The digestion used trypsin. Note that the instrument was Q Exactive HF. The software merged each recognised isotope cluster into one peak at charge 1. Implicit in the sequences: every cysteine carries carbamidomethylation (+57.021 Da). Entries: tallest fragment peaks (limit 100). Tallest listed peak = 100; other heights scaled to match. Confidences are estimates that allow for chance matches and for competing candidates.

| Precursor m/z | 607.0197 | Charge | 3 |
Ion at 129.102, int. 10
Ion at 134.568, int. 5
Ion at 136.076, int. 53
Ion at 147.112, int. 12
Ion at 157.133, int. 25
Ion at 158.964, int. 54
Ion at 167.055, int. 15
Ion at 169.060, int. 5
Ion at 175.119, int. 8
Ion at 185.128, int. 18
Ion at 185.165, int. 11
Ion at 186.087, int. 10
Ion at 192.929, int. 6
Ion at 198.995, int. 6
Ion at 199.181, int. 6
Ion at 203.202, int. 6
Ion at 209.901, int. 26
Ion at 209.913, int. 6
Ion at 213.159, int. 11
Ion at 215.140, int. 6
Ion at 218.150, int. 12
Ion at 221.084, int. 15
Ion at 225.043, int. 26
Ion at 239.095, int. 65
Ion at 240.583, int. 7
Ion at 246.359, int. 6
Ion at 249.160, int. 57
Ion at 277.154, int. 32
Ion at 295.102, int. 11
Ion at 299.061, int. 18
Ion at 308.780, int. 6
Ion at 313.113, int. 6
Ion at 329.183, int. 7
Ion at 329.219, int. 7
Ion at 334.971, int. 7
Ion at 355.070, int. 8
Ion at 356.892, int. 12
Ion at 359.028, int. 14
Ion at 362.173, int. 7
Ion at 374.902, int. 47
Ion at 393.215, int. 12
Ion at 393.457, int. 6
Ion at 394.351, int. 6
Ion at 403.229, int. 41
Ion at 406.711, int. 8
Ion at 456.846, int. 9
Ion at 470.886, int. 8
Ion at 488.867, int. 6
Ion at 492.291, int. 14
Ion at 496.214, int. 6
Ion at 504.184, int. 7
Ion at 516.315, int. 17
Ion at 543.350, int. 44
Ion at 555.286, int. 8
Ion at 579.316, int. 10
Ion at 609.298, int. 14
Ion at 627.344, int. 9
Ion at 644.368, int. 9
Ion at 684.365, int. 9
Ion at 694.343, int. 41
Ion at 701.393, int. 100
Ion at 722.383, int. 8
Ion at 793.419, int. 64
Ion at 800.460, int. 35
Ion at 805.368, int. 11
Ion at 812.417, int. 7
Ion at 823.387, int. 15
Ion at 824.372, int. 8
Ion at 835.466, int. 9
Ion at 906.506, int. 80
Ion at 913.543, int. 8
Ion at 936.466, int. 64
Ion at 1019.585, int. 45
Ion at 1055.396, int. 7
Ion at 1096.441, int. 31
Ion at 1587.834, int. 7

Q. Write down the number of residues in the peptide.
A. 18 residues long.

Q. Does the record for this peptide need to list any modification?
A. Nope.

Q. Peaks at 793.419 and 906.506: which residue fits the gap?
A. The spacing of 113.087 matches leucine or isoleucine (L/I), whose residue mass is 113.084.

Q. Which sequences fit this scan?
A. AILSGHDVLLVGQIGQAK
Conf.: 99%

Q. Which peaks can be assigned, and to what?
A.
y7: 701.393
b9: 906.506
b8: 793.419
b10: 1019.585
y4: 403.229
b7: 694.343
y8: 800.460
a2: 157.133
b2: 185.128
y5: 516.315
y2: 218.150
y1: 147.112
y1-H2O: 129.102
b6: 579.316
y6-NH3: 627.344
y7-NH3: 684.365
y6: 644.368
y9: 913.543
y3-NH3: 329.183

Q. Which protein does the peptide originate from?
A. Putative Mg-chelatase subunit (NVIE_008220, A0A060HIB4), residues 96 to 113.

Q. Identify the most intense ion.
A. Peak m/z 701.393 -> y7: the last 7 residues (GQIGQAK), charge 1+.

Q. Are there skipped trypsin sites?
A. No.